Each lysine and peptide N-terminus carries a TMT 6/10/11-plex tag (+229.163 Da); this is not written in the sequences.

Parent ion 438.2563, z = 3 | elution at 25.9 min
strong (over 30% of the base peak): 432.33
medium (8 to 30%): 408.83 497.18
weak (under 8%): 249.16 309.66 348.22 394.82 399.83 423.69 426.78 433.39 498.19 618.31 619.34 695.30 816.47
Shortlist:
  IFQPTPPGAR, 90%
Mods: only the fixed ones
Elemental formula: C58[13C]4H98N15[15N]O15
Calculated mass: 1311.7502 Da
Mass error: -2.4 ppm
Explained intensity: 91%
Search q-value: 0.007
From protein: Pre-mRNA-splicing factor ATP-dependent RNA helicase DHX16 (DHX16, O60231)
Protein's organism: Homo sapiens
Residues the ladder does not order: I1-Q3, P4-T5, P6-R10
Annotation:
y7++: 348.22
b5++: 408.83
parent-H2O+++: 432.33
y5: 497.18
y5 M+1: 498.19
b3: 618.31
b3 M+1: 619.34
y7: 695.30
b5: 816.47

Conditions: Sample source (organism): Homo sapiens. Sample details: material: nuclear lysate; extract: streptavidin enrichment of biotin-tagged chromatin proteins. The peptides come from proteins digested with trypsin. Spectra from LTQ Orbitrap, fragmentation method CID. Fragment tolerance: 0.5 m/z.